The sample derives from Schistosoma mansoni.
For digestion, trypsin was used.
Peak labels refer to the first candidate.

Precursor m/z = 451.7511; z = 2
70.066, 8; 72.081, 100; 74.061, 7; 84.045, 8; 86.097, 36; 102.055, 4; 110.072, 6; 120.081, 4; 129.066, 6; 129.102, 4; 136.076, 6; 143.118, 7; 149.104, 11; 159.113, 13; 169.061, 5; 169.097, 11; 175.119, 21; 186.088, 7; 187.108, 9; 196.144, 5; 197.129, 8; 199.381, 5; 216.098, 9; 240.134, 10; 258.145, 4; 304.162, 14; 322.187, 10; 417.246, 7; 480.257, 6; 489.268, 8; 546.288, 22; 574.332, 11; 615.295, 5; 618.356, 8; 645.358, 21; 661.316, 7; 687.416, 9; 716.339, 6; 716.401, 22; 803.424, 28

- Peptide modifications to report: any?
  No.

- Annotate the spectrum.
  175.119 -> y1 +R, 417.246 -> y3 +EI, 546.288 -> y4 +E, 645.358 -> y5 +V, 258.145 -> b2 +KE, 615.295 -> b5 +VEE, 240.134 -> b2-H2O, 72.081 -> imm. V, 84.045 -> imm. E-H2O, 86.097 -> imm. L/I, 102.055 -> imm. E

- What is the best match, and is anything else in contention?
  * KEVEEIR (near certain, 98%)

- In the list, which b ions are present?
  b2 and b5.

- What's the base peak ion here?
  The ion imm. V gives the peak at m/z 72.081; it corresponds to the immonium ion of valine.